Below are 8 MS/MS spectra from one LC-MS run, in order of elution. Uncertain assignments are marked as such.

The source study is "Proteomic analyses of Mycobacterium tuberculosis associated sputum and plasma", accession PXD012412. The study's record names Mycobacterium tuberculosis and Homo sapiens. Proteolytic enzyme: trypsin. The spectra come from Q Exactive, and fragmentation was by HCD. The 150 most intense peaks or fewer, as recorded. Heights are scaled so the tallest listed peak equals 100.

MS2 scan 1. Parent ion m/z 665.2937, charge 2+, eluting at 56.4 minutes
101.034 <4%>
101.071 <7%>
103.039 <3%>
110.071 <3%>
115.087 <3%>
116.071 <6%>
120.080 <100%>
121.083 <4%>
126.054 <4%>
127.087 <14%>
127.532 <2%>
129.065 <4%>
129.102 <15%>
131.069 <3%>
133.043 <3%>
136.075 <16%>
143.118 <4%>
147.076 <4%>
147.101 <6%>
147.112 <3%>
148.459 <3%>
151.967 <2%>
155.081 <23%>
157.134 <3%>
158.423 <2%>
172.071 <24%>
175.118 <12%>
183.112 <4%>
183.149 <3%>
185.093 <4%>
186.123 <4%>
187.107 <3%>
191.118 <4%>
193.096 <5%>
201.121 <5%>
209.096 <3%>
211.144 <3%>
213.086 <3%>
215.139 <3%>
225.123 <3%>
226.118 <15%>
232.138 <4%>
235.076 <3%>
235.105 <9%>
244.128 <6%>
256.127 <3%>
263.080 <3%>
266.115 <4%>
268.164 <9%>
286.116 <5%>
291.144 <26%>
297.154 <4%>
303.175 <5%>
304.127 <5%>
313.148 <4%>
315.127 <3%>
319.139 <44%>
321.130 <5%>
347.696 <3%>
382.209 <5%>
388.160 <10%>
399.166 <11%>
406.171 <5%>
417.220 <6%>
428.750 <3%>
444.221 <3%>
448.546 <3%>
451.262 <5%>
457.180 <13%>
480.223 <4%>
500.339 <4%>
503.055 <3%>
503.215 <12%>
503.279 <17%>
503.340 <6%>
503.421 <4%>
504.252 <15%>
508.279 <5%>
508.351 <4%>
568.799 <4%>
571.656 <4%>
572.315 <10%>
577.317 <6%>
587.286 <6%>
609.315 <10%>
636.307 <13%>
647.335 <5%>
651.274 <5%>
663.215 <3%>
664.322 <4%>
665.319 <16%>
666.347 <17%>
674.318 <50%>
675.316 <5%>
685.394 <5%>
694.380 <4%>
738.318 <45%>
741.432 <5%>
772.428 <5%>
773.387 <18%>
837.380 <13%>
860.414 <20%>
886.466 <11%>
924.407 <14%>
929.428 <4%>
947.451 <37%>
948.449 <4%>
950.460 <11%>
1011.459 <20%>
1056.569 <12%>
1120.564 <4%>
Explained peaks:
- 101.03: b1
- 120.08: F immonium
- 121.08: F immonium isotope
- 172.07: b2
- 175.12: y1
- 232.14: y2
- 291.14: a3
- 303.18: y3
- 319.14: b3
- 388.16: b4-H2O
- 406.17: b4
- 417.22: y5
- 504.25: y6
- 587.29: y7-CH4SO
- 674.32: y8-CH4SO
- 675.32: y8-CH4SO isotope
- 738.32: y8
- 773.39: y9-CH4SO
- 837.38: y9
- 860.41: y10-CH4SO
- 924.41: y10
- 947.45: y11-CH4SO
- 948.45: y11-CH4SO isotope
- 1011.46: y11
Best match: [Carbamyl]-GAFSSVSM[Oxidation]SGGAGR (good)

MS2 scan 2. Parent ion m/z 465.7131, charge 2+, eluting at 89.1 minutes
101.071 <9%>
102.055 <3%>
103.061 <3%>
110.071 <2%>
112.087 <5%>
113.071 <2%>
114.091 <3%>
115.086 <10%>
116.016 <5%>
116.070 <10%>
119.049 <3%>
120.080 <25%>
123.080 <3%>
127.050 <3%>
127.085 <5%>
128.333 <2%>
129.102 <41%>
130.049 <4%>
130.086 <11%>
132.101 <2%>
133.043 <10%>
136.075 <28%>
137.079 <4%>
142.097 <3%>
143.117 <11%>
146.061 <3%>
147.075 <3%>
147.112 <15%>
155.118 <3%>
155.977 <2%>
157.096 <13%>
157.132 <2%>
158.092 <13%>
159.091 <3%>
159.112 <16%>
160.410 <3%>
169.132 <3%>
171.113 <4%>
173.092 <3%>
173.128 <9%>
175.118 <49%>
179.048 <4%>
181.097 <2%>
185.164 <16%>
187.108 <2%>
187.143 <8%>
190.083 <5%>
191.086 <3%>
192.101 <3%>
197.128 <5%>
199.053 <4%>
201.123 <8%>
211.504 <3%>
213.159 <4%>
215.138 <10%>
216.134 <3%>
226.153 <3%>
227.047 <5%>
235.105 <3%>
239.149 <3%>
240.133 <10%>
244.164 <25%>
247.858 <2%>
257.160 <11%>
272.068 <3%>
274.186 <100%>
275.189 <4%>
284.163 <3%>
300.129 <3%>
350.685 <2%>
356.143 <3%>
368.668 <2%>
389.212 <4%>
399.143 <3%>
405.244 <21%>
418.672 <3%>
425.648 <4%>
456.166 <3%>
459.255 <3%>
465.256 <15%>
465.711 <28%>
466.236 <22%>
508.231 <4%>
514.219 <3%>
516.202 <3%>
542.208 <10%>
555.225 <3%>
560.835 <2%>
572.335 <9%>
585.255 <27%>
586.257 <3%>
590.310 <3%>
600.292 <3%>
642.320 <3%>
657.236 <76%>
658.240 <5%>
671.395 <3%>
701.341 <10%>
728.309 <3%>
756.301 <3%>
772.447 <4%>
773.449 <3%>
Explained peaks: no assignments
Best match: none found

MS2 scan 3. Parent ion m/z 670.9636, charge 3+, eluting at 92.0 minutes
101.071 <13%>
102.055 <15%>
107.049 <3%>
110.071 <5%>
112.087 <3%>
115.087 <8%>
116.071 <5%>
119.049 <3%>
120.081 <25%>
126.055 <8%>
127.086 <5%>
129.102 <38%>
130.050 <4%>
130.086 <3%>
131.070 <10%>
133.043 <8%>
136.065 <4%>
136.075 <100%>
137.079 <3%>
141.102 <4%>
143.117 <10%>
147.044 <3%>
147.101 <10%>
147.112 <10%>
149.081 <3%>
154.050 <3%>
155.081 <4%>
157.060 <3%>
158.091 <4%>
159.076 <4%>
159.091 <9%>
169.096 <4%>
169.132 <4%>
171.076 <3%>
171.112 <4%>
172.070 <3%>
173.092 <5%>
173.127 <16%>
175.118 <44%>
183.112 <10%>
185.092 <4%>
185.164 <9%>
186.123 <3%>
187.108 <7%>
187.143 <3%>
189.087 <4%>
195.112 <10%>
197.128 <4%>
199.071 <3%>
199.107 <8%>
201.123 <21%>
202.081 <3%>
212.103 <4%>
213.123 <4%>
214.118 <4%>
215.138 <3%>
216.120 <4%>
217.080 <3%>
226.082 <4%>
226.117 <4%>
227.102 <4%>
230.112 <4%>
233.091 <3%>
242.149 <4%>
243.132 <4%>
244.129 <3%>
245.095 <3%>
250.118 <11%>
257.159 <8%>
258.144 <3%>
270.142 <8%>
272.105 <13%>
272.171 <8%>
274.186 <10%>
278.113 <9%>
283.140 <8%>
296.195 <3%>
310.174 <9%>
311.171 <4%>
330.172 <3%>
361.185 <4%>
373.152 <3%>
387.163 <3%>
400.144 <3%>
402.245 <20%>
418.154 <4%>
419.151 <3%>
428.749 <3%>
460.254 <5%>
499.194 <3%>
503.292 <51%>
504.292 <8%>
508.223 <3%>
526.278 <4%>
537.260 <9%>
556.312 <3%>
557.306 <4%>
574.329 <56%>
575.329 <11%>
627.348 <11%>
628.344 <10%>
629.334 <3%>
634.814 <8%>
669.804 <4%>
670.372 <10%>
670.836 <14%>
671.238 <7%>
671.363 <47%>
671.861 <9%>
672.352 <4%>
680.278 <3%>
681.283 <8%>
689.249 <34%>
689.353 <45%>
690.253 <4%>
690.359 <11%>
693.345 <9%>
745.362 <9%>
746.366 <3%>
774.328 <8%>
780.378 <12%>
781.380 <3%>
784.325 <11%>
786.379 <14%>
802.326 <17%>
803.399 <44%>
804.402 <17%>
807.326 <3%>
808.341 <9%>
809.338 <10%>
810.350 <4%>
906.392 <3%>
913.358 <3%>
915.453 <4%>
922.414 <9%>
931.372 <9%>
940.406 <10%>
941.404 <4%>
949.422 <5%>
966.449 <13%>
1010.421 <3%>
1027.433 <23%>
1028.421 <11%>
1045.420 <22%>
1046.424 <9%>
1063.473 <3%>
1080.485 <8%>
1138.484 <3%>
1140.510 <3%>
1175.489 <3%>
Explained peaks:
- 101.07: Q immonium
- 102.06: E immonium
- 112.09: R-NH3 immonium
- 136.08: Y immonium
- 137.08: Y immonium isotope
- 155.08: int. AT-H2O
- 158.09: y1-NH3
- 159.08: int. TG
- 173.09: int. AT
- 175.12: y1
- 202.08: int. GSG
- 212.10: int. TQ-H2O
- 215.14: int. IE-CO
- 230.11: int. TQ
- 243.13: int. IE
- 250.12: int. NY-CO
- 257.16: y2-NH3
- 272.11: b2
- 274.19: y2
- 278.11: int. NY
- 373.15: b3
- 402.25: y3
- 499.19: b5-H2O
- 503.29: y4
- 504.29: y4 isotope
- 556.31: y5-H2O
- 557.31: y5-NH3
- 574.33: y5
- 575.33: y5 isotope
- 689.25: b7
- 689.35: y6
- 690.25: b7 isotope
- 690.36: y6 isotope
- 784.33: b8-H2O
- 786.38: y7-NH3
- 802.33: b8
- 803.40: y7
- 804.40: y7 isotope
- 913.36: b9-H2O
- 931.37: b9
- 949.42: y8-NH3
- 966.45: y8
- 1045.42: b10
- 1046.42: b10 isotope
- 1063.47: y9-NH3
- 1080.49: y9
Best match: C[Pyro-carbamidomethyl]KTGSGDIENYNDATQVR (fair)

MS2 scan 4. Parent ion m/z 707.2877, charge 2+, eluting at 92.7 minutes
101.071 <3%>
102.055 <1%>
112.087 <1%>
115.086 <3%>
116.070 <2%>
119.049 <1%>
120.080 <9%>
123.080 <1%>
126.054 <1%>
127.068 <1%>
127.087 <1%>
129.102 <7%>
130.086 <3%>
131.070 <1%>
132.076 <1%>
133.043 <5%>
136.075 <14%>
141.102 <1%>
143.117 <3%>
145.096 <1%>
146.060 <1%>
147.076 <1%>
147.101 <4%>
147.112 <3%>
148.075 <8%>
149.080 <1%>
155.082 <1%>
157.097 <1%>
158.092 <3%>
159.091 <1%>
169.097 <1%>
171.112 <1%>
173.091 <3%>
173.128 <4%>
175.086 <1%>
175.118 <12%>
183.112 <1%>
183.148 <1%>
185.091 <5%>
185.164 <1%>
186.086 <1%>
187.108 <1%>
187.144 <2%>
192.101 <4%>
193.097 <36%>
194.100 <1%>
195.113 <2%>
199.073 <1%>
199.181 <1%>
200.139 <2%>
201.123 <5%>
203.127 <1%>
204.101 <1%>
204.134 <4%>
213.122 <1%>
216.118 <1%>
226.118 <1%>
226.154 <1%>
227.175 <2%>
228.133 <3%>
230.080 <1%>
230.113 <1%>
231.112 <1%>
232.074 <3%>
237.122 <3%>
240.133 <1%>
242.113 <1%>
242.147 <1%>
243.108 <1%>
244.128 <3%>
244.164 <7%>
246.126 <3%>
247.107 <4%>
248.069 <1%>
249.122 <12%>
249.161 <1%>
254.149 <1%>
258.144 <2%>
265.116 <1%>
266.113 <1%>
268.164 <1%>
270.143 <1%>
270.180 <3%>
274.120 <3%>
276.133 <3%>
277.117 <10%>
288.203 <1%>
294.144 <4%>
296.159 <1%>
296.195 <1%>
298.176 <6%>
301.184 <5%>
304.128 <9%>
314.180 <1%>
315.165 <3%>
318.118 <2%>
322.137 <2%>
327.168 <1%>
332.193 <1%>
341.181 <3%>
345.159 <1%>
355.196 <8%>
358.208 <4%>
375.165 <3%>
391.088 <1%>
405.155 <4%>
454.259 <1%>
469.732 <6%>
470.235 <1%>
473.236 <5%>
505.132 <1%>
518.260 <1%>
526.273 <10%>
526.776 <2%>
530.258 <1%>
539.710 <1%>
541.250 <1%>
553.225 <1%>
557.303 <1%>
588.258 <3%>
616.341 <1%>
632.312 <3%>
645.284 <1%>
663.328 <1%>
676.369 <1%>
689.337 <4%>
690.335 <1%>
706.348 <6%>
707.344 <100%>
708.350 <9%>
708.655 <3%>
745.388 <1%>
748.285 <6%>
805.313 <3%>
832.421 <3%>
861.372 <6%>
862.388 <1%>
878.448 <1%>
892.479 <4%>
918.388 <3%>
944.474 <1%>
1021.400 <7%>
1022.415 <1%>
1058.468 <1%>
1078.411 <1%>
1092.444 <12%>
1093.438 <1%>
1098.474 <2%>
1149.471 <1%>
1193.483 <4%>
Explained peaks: no assignments
Best match: unknown

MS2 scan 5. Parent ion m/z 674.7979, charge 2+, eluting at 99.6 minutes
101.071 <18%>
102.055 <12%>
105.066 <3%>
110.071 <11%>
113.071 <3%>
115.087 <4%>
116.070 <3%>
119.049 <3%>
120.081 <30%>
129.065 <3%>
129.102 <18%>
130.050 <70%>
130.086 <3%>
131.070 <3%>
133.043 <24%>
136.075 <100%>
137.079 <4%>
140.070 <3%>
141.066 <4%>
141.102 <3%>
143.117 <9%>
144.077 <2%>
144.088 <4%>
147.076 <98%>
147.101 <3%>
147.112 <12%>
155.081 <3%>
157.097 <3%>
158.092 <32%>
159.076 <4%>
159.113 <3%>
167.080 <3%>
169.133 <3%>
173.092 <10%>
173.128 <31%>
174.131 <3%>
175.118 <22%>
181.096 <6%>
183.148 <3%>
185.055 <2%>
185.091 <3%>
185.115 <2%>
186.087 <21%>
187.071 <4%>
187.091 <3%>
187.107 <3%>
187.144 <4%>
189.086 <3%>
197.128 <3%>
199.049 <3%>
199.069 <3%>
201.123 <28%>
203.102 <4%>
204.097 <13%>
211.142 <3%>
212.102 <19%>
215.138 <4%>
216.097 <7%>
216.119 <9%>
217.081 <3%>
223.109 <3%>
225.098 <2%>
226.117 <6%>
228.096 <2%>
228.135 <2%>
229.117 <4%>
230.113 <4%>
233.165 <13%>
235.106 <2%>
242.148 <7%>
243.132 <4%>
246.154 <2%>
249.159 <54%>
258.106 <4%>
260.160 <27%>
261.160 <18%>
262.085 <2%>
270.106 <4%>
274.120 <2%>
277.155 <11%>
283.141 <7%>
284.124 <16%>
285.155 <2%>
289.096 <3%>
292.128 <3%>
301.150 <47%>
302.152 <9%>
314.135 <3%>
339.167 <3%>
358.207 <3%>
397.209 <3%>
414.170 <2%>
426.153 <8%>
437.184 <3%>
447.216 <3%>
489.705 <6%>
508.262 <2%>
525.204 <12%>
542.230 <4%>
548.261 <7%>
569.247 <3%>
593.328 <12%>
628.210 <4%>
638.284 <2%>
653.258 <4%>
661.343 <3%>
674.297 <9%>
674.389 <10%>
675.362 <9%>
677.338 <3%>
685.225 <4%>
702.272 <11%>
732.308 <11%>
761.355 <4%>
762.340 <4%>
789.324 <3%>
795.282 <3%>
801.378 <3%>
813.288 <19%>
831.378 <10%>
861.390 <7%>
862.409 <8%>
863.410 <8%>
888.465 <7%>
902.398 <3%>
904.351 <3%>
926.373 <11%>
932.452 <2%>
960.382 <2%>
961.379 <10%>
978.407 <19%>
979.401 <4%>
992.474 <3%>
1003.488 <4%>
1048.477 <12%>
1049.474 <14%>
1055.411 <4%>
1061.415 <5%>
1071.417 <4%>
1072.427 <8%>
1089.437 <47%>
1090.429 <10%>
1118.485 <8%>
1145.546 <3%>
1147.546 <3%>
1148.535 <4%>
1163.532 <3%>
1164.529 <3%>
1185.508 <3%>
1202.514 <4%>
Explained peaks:
- 101.07: Q immonium
- 110.07: H immonium
- 129.07: y1-H2O
- 130.05: y1-NH3
- 133.04: C(cam) immonium
- 136.08: Y immonium
- 137.08: Y immonium isotope
- 147.08: y1
- 242.15: y2-H2O
- 243.13: y2-NH3
- 249.16: a2
- 260.16: y2
- 277.16: b2
- 289.10: int. C[Carbamidomethyl]GA
- 426.15: int. C[Carbamidomethyl]GAH
- 437.18: b3
- 789.32: b7
- 904.35: b8
- 961.38: b9
- 1055.41: y10-NH3
- 1071.42: b10-H2O
- 1072.43: y10
- 1089.44: b10
- 1185.51: y11
- 1202.51: b11
Best match: YLC[Carbamidomethyl]GAHSDGQLQ (firm)

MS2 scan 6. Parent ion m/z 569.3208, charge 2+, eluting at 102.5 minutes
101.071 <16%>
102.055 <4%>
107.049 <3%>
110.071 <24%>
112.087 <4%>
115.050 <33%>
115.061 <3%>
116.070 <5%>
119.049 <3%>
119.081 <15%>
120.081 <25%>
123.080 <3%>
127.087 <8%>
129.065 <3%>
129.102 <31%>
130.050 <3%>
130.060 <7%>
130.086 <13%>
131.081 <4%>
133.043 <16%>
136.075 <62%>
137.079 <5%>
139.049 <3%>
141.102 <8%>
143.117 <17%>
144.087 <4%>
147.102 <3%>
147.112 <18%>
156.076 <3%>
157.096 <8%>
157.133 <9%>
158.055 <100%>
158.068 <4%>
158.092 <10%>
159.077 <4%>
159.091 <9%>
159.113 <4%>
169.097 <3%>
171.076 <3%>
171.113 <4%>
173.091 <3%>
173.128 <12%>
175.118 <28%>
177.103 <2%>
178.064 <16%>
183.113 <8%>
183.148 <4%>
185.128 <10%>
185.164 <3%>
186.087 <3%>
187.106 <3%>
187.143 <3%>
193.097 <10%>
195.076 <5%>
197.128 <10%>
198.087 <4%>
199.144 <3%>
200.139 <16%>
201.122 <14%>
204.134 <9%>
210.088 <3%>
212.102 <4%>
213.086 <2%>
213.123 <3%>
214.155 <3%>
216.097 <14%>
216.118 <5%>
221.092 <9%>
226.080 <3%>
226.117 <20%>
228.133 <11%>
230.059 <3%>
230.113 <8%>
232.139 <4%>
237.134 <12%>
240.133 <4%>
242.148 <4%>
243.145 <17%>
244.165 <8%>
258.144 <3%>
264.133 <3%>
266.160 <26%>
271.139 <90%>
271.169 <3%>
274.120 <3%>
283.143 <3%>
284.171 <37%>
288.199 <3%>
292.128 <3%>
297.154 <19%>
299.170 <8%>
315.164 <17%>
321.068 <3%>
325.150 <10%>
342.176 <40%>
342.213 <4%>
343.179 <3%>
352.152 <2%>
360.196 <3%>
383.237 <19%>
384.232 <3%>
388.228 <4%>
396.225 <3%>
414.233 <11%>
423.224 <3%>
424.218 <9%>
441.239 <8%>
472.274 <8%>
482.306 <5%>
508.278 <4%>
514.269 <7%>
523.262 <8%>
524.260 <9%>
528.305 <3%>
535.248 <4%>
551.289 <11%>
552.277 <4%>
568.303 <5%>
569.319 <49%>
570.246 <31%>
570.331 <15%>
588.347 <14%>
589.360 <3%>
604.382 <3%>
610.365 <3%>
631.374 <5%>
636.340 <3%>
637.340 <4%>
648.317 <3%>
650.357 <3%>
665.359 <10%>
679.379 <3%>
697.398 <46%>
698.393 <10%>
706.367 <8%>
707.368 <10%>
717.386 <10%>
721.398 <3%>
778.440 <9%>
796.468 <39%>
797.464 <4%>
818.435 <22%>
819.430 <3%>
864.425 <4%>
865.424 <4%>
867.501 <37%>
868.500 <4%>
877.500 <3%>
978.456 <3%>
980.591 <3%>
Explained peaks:
- 101.07: Q immonium
- 110.07: H immonium
- 129.10: y1-H2O
- 130.06: a1
- 130.09: y1-NH3
- 147.11: y1
- 158.06: b1
- 240.13: int. AVS-H2O
- 243.15: a2
- 258.14: int. AVS
- 266.16: y2-H2O
- 271.14: b2
- 284.17: y2
- 297.15: int. VSQ-H2O
- 315.16: int. VSQ
- 325.15: b3-NH3
- 342.18: b3
- 343.18: b3 isotope
- 383.24: y3
- 414.23: int. VSQV
- 424.22: b4-NH3
- 441.24: b4
- 482.31: y4
- 569.32: parent 2+
- 610.37: y5
- 679.38: y6-H2O
- 697.40: y6
- 796.47: y7
- 797.46: y7 isotope
- 867.50: y8
- 868.50: y8 isotope
- 980.59: y9
Best match: [Carbamyl]-NLAVSQVVHK (good)

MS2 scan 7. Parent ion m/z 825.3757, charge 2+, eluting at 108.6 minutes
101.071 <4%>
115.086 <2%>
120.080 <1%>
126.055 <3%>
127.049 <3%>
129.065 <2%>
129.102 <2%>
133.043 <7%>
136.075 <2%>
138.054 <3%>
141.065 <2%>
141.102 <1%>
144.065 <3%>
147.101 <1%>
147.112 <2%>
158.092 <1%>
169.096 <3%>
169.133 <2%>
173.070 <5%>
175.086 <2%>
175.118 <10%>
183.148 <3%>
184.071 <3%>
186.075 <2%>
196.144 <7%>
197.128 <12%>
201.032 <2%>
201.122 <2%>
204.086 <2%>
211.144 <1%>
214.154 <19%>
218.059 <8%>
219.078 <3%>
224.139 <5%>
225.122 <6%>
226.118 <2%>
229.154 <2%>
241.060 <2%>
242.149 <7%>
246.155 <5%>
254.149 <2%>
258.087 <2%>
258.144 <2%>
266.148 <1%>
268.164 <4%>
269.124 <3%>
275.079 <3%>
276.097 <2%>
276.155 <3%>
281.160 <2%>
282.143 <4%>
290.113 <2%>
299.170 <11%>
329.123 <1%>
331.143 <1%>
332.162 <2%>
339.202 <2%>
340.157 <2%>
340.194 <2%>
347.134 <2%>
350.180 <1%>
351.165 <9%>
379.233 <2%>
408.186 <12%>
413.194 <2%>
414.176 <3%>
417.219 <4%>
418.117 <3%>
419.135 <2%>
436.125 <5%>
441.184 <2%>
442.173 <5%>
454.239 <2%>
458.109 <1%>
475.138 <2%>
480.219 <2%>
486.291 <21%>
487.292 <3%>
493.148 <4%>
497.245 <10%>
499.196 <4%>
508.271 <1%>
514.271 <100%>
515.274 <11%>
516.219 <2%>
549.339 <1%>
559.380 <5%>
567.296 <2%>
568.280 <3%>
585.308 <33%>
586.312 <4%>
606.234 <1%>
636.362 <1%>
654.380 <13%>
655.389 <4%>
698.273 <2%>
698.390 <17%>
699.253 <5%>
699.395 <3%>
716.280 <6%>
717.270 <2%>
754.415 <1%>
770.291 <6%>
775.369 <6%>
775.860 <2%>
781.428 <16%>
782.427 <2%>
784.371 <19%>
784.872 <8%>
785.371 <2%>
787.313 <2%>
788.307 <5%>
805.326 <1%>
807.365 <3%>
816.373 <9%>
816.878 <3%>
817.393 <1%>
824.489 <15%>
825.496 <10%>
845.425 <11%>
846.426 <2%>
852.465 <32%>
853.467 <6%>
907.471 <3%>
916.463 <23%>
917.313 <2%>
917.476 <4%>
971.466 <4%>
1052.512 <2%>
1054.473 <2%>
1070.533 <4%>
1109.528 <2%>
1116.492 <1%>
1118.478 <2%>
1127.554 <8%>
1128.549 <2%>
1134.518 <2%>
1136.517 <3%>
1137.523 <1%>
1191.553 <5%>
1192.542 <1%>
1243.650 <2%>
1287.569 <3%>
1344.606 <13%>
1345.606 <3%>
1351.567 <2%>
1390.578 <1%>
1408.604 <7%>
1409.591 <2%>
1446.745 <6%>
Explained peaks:
- 101.07: a1
- 133.04: C(cam) immonium
- 141.10: int. AP-CO
- 158.09: y1-NH3
- 169.10: int. AP
- 175.12: y1
- 214.15: a2
- 218.06: int. GC[Carbamidomethyl]
- 219.08: int. AM[Oxidation]
- 224.14: b2-H2O
- 225.12: b2-NH3
- 226.12: int. APG
- 242.15: b2
- 246.16: y2
- 269.12: int. PGN
- 275.08: int. GC[Carbamidomethyl]G
- 276.10: int. GW[Dioxidation]
- 281.16: b3-H2O
- 282.14: b3-NH3
- 290.11: int. W[Dioxidation]A
- 299.17: b3
- 331.14: int. LGC[Carbamidomethyl]
- 332.16: int. AM[Oxidation]L
- 339.20: int. LAPG
- 347.13: int. GW[Dioxidation]A
- 417.22: y4
- 436.13: int. C[Carbamidomethyl]GW[Dioxidation]
- 442.17: b4-NH3
- 493.15: int. GC[Carbamidomethyl]GW[Dioxidation]
- 497.25: y5-NH3
- 499.20: b5-NH3
- 514.27: y5
- 515.27: y5 isotope
- 516.22: b5
- 568.28: y6-NH3
- 585.31: y6
- 586.31: y6 isotope
- 698.39: y7
- 699.40: y7 isotope
- 716.28: b6-H2O
- 717.27: b6-NH3
- 781.43: y8-CH4SO
- 782.43: y8-CH4SO isotope
- 787.31: b7-H2O
- 788.31: b7-NH3
- 805.33: b7
- 816.37: parent-H2O 2+
- 816.88: parent-H2O 2+ isotope
- 845.43: y8
- 846.43: y8 isotope
- 852.47: y9-CH4SO
- 853.47: y9-CH4SO isotope
- 916.46: y9
- 1070.53: y10-CH4SO
- 1118.48: b10-H2O
- 1127.55: y11-CH4SO
- 1128.55: y11-CH4SO isotope
- 1191.55: y11
- 1344.61: y13-CH4SO
- 1345.61: y13-CH4SO isotope
- 1408.60: y13
Best match: QLGC[Carbamidomethyl]GW[Dioxidation]AM[Oxidation]LAPGNAR (good)

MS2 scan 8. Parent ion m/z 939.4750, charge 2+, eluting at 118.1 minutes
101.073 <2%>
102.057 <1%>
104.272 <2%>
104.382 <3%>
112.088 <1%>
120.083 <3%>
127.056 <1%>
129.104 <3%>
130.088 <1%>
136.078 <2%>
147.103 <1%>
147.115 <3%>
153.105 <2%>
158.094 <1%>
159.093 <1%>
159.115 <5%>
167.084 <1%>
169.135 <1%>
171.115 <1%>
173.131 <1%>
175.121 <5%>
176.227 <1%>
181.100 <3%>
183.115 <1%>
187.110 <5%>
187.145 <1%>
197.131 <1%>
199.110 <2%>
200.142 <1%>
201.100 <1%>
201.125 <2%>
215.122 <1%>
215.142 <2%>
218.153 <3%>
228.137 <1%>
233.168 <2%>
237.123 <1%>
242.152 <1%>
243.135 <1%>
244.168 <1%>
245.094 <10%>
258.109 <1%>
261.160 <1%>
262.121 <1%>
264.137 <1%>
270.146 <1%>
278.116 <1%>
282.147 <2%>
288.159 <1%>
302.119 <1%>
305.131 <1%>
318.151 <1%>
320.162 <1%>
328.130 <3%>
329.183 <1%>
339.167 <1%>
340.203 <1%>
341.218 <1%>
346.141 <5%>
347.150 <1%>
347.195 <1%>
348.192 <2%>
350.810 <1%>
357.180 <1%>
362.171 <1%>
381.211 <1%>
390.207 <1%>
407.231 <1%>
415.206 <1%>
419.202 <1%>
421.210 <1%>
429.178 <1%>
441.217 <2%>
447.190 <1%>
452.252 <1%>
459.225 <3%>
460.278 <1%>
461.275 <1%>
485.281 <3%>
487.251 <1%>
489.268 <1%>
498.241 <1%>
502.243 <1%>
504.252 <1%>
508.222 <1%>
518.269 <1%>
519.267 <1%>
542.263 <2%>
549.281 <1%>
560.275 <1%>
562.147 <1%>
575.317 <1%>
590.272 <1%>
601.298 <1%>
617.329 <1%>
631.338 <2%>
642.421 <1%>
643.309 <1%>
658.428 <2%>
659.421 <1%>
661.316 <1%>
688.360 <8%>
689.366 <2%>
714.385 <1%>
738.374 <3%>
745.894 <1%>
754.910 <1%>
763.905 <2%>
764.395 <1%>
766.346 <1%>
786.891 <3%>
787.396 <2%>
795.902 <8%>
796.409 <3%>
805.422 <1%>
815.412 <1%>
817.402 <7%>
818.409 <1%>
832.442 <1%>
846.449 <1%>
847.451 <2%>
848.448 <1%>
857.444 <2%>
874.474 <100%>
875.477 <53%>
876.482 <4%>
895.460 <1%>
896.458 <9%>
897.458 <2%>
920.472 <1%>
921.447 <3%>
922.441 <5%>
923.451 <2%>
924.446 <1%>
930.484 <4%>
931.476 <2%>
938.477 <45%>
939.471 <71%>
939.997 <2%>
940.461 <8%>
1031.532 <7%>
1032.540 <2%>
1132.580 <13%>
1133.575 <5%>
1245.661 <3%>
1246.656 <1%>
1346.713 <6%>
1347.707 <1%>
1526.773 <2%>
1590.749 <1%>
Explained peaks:
- 130.09: y1-NH3
- 147.12: y1
- 159.12: a2
- 201.13: y2-NH3
- 218.15: y2
- 270.15: b3-H2O
- 328.13: int. TPM[Oxidation]-H2O
- 329.18: y3-H2O
- 346.14: int. TPM[Oxidation]
- 347.20: y3
- 362.17: int. M[Oxidation]TL
- 447.19: int. TPM[Oxidation]T
- 459.23: int. PM[Oxidation]TL
- 460.28: y4
- 560.28: int. PM[Oxidation]TLT
- 631.34: y6
- 661.32: int. PM[Oxidation]TLTT
- 688.36: y7
- 689.37: y7 isotope
- 738.37: y14-H2O 2+
- 763.91: y15-CH4SO 2+
- 786.89: y15-H2O 2+
- 787.40: y15-H2O 2+ isotope
- 795.90: y15 2+
- 796.41: y15 2+ isotope
- 817.40: y8
- 818.41: y8 isotope
- 930.48: y9
- 939.47: parent 2+
- 1031.53: y10
- 1032.54: y10 isotope
- 1132.58: y11
- 1133.58: y11 isotope
- 1245.66: y12
- 1246.66: y12 isotope
- 1346.71: y13
- 1347.71: y13 isotope
Best match: SVTPM[Oxidation]TLTTLEGGNLEAK (firm)